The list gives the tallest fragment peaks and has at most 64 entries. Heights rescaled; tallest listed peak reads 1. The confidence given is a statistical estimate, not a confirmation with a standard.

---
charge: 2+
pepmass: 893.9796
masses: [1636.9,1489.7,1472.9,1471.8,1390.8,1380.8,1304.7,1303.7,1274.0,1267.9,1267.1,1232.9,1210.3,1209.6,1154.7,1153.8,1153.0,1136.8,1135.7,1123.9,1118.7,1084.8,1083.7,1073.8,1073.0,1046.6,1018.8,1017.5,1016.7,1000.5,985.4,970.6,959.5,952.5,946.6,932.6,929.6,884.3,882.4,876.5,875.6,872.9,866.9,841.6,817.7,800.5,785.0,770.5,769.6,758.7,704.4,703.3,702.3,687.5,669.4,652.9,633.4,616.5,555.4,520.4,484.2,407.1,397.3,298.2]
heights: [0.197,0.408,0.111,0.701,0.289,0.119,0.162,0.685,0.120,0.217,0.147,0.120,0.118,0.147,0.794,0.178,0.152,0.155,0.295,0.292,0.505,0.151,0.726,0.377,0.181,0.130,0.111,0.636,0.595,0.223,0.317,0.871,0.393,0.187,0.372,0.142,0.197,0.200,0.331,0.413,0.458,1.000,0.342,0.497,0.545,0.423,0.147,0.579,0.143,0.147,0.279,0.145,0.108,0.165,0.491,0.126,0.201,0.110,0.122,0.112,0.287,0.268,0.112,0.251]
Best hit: NEYLLALEATNASVFK(+4)
Match confidence: almost certain
Elemental formula: C81H123[2H]4N19O26; Mass error: -0.2 ppm; Intensity explained: 56%; Cleavages seen: 13 of 15; Observed mass: 1785.945 Da; Residues whose order the peaks leave open: N1-Y3
Matched peaks: 970.6 y9+; 1154.7 y11+; 1083.7 y10+; 1303.7 b12+; 1017.5 b9+; 770.5 y7+; 817.7 b7+; 1118.7 b10+; 841.6 y8+; 669.4 y6+; 800.5 b7-NH3+; 1489.7 b14+; 946.6 b8+; 1390.8 b13+; 704.4 b6+; 407.1 b3+; 298.2 y2+; 1000.5 b9-NH3+; 1267.9 y12+; 633.4 b5+; 1636.9 b15+; 929.6 b8-NH3+; 952.5 y9-H2O+; 687.5 b6-NH3+; 1304.7 b12+ isotope; 1084.8 y10+ isotope; 555.4 y5+; 1380.8 y13+; 397.3 y3+; 520.4 b4+; 616.5 b5-NH3+

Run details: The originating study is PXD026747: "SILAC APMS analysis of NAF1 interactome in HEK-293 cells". The origin of the sample is Homo sapiens. SILAC (light/medium/heavy) GFP-Trap IP, SDS-PAGE, ten gel slices, in-gel trypsin digestion, nanoLC on LTQ Orbitrap Elite, CID in ion trap. Conditions of this sample: strain: Flp-In T-REx 293; material: cells; time: 3 h induction. Digestion protease: trypsin. MS used: LTQ Orbitrap Elite. Fragment masses are of low resolution, good to about 0.5 m/z.